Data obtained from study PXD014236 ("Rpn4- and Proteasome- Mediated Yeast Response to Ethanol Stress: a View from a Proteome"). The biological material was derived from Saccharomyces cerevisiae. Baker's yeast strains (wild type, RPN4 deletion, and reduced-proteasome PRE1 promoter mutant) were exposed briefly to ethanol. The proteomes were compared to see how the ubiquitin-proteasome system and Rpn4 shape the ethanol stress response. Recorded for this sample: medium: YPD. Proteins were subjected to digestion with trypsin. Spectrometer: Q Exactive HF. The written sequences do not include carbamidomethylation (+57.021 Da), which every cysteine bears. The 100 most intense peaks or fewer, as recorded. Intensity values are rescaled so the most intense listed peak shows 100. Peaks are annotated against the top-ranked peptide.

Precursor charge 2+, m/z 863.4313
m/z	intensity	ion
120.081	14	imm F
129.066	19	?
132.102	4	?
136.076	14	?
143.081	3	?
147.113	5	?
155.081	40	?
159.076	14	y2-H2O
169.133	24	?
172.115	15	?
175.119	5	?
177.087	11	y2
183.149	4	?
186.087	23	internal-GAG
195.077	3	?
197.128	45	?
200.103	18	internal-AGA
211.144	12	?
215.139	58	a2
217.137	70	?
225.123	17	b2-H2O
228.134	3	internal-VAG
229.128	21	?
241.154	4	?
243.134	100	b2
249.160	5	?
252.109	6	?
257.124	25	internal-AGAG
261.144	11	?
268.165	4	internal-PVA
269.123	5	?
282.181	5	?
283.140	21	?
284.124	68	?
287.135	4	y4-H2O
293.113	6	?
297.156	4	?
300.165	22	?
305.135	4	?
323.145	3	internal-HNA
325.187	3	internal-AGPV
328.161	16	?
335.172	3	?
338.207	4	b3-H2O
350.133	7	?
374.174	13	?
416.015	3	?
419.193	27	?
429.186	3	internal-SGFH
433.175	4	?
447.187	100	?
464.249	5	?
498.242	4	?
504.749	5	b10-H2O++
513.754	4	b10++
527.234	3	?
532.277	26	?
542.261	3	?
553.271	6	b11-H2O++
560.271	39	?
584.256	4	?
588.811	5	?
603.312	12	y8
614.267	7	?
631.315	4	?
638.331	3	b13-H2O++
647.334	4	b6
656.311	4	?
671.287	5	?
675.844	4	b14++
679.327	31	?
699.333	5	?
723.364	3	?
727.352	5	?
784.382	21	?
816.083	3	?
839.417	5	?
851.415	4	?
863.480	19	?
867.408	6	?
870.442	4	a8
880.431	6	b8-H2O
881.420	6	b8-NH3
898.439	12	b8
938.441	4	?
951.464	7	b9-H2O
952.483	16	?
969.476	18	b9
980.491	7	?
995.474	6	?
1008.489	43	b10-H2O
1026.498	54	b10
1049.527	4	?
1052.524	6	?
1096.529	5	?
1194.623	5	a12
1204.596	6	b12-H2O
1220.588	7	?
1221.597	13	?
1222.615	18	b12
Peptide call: EILSGFHNAGPVAGAGAAS
ID confidence: confident
Molecular formula: C75H116N22O25
Calculated mass: 1724.8482 Da
Explained intensity: 37%
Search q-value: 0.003
Source protein: Large ribosomal subunit protein P1B (RPP1B, P10622)
Location: 55-73
Species: Saccharomyces cerevisiae
Measured neutral mass: 1724.848 Da
Stretches of unproven order: E1-I2, L3-F6, H7-N8, A13-G14, A15-A17, A18-S19